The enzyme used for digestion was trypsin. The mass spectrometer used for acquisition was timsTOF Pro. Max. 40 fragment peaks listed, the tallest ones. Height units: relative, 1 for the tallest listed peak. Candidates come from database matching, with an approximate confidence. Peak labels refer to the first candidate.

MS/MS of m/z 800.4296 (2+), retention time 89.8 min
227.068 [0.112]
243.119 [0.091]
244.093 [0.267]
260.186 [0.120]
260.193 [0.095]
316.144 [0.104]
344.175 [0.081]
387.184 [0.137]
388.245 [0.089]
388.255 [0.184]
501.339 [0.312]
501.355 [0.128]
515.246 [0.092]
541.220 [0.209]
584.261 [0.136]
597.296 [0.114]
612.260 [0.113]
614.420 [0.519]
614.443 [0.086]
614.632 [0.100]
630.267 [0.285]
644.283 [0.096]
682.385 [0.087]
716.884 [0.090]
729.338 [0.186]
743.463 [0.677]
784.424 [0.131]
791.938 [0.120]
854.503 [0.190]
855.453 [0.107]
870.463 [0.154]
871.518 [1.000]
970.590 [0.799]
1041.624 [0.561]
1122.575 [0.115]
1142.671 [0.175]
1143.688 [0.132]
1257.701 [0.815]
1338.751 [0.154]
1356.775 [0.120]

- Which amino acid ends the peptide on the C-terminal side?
  It is lysine (K).

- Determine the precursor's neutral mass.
  From (m/z − 1.00728) × 2 we get 1598.845 Da.

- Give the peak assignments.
  260.193 → y2
388.255 → y3
501.339 → y4
614.420 → y5
743.463 → y6
871.518 → y7
970.590 → y8
1041.624 → y9
1142.671 → y10
1257.701 → y11
1356.775 → y12
244.093 → b2
630.267 → b6
729.338 → b7
854.503 → y7-NH3
1338.751 → y12-H2O
227.068 → b2-NH3
541.220 → b5-H2O
612.260 → b6-H2O
387.184 → VDTA internal

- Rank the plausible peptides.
  #1 DQVDTAVQELLQLK (99%)

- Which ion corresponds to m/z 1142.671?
  The peak at m/z 1142.671 is assigned to y10, which represents the last 10 residues (TAVQELLQLK), charge 1+.

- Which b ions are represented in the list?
  b2, b6 and b7.

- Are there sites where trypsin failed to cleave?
  No missed cleavages.